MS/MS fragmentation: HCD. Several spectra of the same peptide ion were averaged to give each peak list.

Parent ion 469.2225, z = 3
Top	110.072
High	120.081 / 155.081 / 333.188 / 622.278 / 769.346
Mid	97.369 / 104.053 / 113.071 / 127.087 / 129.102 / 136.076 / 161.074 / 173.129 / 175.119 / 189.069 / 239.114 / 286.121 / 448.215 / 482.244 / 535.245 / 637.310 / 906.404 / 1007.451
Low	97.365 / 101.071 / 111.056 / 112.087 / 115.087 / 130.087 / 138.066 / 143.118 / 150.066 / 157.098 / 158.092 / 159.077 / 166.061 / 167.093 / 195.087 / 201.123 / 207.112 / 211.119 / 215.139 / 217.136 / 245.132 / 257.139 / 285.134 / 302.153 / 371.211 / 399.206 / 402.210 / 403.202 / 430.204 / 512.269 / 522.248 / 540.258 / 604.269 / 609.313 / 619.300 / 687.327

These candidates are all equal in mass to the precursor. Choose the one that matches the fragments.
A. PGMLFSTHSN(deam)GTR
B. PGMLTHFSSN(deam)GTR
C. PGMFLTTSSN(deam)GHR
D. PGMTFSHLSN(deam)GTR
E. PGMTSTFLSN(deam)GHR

(B)

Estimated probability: 0.99
Fragment assignments:
104.053: M immonium
110.072: H immonium
112.087: R-NH3 immonium
120.081: F immonium
127.087: a2
155.081: b2
158.092: y1-NH3
159.077: int(GT)
161.074: int(GM-CO)
175.119: y1
189.069: int(GM)
211.119: int(TH-CO)
215.139: int(LT)
217.136: int(ML-CO)
239.114: int(TH)
245.132: int(ML)
257.139: int(HF-CO)
285.134: int(HF)
286.121: b3
302.153: int(GML)
333.188: y3
371.211: a4
399.206: b4
403.202: int(GMLT)
430.204: y4-H2O
448.215: y4
482.244: b5-H2O
535.245: y5
604.269: y6-H2O
609.313: a6
619.300: b6-H2O
622.278: y6
637.310: b6
769.346: y7
906.404: y8
1007.451: y9